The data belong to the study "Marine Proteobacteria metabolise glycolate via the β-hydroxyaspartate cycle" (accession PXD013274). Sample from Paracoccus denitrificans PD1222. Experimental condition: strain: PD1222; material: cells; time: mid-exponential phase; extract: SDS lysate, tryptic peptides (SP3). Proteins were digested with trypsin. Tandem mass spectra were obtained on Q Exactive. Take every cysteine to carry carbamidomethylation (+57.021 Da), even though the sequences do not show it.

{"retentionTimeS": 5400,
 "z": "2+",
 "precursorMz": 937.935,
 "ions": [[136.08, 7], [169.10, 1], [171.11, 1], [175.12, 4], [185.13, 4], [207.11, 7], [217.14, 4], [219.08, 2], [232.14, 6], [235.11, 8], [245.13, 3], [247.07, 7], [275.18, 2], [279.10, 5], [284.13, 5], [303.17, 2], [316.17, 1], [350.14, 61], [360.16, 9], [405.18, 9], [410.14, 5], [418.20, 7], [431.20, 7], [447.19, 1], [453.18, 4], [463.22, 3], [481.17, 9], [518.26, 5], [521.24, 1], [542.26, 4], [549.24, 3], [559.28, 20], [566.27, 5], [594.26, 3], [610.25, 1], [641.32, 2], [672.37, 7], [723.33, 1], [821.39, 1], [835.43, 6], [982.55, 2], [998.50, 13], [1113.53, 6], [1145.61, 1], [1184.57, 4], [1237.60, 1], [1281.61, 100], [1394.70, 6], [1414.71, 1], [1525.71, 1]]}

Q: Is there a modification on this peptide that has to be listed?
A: None to report.

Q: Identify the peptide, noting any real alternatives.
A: AYDMLPADYYLPTEGR (firm, 99%)

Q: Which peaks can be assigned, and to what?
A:
136.08  immonium Y
169.10  int. PA
175.12  y1
207.11  a2
217.14  int. ML-CO
219.08  int. DM-CO
232.14  y2
235.11  b2
245.13  int. ML
247.07  int. DM
279.10  int. YD
284.13  int. PAD
350.14  b3
360.16  int. DML
410.14  int. YDM
447.19  int. PADY
453.18  a4
481.17  b4
542.26  y5-NH3
559.28  y5
566.27  a5
594.26  b5
610.25  int. PADYY
641.32  y11^2+
672.37  y6
723.33  int. PADYYL
835.43  y7
998.50  y8
1113.53  y9
1184.57  y10
1281.61  y11
1394.70  y12

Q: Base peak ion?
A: The ion y11 accounts for m/z 1281.61: the last 11 residues (PADYYLPTEGR), charge 1+.